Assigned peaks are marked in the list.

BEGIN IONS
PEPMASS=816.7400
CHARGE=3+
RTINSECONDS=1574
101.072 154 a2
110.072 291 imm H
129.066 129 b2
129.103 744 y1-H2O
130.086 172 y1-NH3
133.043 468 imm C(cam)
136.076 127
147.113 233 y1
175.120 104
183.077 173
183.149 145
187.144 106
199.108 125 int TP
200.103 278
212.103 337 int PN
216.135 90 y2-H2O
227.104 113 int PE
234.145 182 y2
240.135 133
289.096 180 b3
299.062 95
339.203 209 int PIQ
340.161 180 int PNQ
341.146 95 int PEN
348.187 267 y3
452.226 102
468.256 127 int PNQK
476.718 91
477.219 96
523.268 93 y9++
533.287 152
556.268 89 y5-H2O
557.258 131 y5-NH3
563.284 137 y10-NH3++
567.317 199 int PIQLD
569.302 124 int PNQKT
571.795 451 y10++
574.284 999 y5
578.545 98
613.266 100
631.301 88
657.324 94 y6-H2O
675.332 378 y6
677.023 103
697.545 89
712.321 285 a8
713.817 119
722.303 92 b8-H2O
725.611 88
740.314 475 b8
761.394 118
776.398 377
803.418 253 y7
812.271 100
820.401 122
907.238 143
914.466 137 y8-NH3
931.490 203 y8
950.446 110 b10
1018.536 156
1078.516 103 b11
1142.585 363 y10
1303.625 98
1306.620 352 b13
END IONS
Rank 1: AGC(+57.02)SGLGHPIQLDPNQKTPENSK
Estimated probability: 99%
Next best: none close
Modifications: carbamidomethylation on C3; Formula: C102H166N32O36S; Intensity explained: 73%; Protein match: 2'-5'-oligoadenylate synthase 3 (OAS3, Q9Y6K5); Residues: 348-370; Observed mass: 2447.198 Da; Stretches of unproven order: A1-G2, S4-H8, P9-I10, L12-D13, P19-E20

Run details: Material from Homo sapiens was analysed. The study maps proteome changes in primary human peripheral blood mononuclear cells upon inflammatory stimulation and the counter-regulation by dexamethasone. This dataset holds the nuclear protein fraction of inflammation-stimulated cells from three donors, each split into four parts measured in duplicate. Sample details: material: peripheral blood mononuclear cells; treatment: inflammatory stimulation; extract: nuclear proteins; method: Q Exactive LC-MS/MS. The digest was prepared with trypsin. Peptide fragmentation: HCD.